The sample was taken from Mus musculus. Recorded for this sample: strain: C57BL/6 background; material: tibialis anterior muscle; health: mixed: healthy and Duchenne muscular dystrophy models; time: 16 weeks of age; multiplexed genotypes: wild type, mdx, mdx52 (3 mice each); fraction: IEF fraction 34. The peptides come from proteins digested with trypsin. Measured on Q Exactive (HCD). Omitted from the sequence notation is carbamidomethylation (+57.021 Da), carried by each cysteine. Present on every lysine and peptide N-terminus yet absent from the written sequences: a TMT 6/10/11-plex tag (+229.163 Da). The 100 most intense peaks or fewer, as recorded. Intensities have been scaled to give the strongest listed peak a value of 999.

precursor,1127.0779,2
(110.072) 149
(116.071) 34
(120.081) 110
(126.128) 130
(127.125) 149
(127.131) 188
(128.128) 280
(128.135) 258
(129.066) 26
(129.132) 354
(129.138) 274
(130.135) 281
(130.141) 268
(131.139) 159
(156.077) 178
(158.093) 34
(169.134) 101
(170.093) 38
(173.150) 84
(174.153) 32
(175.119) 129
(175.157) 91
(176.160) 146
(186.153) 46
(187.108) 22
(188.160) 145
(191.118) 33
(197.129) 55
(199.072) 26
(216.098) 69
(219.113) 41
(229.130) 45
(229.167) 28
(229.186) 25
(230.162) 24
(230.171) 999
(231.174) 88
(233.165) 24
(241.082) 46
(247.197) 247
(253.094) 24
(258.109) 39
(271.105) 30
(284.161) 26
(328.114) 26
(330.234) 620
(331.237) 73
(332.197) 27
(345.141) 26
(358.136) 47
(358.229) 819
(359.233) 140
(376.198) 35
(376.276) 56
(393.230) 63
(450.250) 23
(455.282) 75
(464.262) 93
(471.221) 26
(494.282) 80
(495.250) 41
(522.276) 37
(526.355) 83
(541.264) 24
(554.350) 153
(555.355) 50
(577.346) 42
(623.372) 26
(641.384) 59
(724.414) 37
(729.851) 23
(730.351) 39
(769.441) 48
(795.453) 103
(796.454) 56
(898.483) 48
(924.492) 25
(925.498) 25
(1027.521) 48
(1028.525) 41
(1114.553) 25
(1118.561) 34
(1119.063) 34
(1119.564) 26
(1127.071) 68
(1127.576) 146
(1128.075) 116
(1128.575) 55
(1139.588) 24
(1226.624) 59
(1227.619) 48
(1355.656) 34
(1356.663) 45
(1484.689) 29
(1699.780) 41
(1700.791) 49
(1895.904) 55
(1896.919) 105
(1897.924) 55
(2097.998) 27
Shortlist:
#1 QPVSQEESSQEAFIAFAR | 99%
Chemical formula: C96[13C]4H154N25[15N]O33
Theoretical neutral mass: 2252.1276 Da
Precursor error: +6.0 ppm
Intensity explained: 81%
Bonds covered: 15 of 17
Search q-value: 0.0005
Source protein: Elongation factor-like GTPase 1 (Efl1, Q8C0D5)
Residues the ladder does not order: S9-Q10, F16-A17
Fragment ions:
120.081	imm(F)
126.128	reporter
127.125	reporter
127.131	reporter
128.128	reporter
128.135	reporter
129.132	reporter
129.138	reporter
130.135	reporter
130.141	reporter
131.139	reporter
158.093	y1-NH3
169.134	internal PV-CO
175.119	y1
187.108	internal VS
191.118	internal AF-CO
197.129	internal PV
216.098	internal SQ
219.113	internal AF
229.130	y2-NH3
230.171	tag ion
231.174	tag ion iso1
258.109	internal QE
284.161	internal PVS
330.234	a1
331.237	a1 iso1
332.197	internal AFI
345.141	internal SQE
358.229	b1
359.233	b1 iso1
376.198	y3-NH3
393.230	y3
455.282	b2
464.262	y4
526.355	a3
541.264	internal PVSQE
554.350	b3
555.355	b3 iso1
577.346	y5
623.372	b4-H2O
641.384	b4
724.414	y6
769.441	b5
795.453	y7
796.454	y7 iso1
898.483	b6
924.492	y8
925.498	y8 iso1
1027.521	b7
1028.525	b7 iso1
1114.553	b8
1118.561	p-NH3^2
1119.063	p-NH3^2 iso1
1119.564	p-NH3^2 iso2
1127.071	p^2
1127.576	p^2 iso1
1128.075	p^2 iso2
1128.575	p^2 iso3
1139.588	y10
1226.624	y11
1227.619	y11 iso1
1355.656	y12
1356.663	y12 iso1
1484.689	y13
1699.780	y15
1700.791	y15 iso1
1895.904	y17
1896.919	y17 iso1
1897.924	y17 iso2